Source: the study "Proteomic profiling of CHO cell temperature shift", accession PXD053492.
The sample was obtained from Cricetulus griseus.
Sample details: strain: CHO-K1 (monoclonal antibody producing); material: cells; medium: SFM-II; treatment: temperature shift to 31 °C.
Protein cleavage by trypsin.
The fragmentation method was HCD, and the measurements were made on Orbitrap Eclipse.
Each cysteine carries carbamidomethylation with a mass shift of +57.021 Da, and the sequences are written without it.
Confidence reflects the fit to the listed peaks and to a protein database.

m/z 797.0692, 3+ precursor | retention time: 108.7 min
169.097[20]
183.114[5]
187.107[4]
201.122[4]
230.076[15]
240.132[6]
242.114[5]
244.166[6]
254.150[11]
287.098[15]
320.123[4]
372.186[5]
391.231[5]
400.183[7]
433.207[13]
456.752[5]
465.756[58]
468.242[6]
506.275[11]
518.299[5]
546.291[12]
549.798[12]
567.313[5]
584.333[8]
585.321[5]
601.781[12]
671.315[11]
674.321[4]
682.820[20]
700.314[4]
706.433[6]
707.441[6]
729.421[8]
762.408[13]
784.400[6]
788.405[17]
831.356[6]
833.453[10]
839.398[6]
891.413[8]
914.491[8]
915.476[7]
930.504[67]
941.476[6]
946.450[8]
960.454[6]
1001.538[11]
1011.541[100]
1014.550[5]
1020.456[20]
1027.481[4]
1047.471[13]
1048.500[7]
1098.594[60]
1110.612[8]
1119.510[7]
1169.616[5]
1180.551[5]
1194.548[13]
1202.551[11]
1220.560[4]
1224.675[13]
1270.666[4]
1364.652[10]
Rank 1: LGFDISEEEVTAPAPATCQILK, probability 0.99
Modifications: only the fixed ones
Theoretical neutral mass: 2388.1883 Da
Precursor mass error: -1.0 ppm
Matched intensity: 48%
Source protein: Phospholysine phosphohistidine inorganic pyrophosphate phosphatase (Lhpp, A0A8C2MTG4)
Position in protein: 71-92
Taxon: Cricetulus griseus
Measured neutral mass: 2388.186 Da
Fragment matches: 169.097 -> internal AP; 183.114 -> internal IS-H2O; 201.122 -> internal IS; 240.132 -> internal APA; 320.123 -> internal GFD; 433.207 -> b4; 456.752 -> y8-H2O^2; 465.756 -> y8^2; 518.299 -> a5; 546.291 -> b5; 549.798 -> y10^2; 585.321 -> y11^2; 671.315 -> internal PATCQI; 762.408 -> y6; 833.453 -> y7; 891.413 -> b8; 930.504 -> y8; 1001.538 -> y9; 1020.456 -> b9; 1098.594 -> y10; 1119.510 -> b10; 1169.616 -> y11; 1202.551 -> b11-H2O; 1220.560 -> b11; 1270.666 -> y12